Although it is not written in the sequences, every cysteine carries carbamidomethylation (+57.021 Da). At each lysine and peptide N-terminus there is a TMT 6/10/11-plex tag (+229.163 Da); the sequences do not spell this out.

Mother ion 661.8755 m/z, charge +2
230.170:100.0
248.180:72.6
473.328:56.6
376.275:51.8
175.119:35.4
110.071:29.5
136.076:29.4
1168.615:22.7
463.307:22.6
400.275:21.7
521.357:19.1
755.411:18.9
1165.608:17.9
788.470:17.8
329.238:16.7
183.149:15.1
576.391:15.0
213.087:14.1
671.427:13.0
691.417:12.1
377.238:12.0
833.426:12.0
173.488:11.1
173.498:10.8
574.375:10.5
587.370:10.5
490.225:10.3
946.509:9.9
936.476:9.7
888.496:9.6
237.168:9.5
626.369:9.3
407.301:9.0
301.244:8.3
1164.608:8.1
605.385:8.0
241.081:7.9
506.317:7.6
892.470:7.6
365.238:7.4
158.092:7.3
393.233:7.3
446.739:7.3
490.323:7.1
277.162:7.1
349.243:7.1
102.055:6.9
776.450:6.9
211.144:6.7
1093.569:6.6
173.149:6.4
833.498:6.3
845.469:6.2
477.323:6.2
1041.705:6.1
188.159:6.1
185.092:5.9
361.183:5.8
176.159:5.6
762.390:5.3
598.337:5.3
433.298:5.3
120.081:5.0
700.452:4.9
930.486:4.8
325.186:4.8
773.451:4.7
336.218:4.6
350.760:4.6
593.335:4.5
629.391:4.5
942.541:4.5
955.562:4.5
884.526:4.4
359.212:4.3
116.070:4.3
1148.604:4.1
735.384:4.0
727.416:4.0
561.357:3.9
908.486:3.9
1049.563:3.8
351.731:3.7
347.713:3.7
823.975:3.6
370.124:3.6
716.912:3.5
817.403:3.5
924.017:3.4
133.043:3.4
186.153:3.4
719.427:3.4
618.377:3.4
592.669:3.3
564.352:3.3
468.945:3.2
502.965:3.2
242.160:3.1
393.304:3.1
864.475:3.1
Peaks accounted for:
* 175.12 = y1
* 762.39 = y7
* 833.43 = y8
* 946.51 = y9
* 377.24 = b1
* 490.32 = b2
* 561.36 = b3
* 618.38 = b4
* 719.43 = b5
* 776.45 = b6
* 936.48 = b7
* 1049.56 = b8
* 158.09 = y1-NH3
* 349.24 = a1
* 908.49 = a7
* 120.08 = imm. F
* 133.04 = imm. C(cam)
* 230.17 = intact tag
Top hit: FIAGTGCLVR
Conf.: strong
Runners-up: none
Theoretical neutral mass: 1321.7379 Da
Matched intensity: 22%
Bond coverage: 9 of 9
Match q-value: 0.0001
Measured neutral mass: 1321.736 Da

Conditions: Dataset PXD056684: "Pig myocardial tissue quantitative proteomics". The specimen is from Sus scrofa domesticus. Sample conditions: strain: Large White; material: myocardial tissue. The enzyme used for digestion was trypsin. Measured on Orbitrap Fusion (HCD).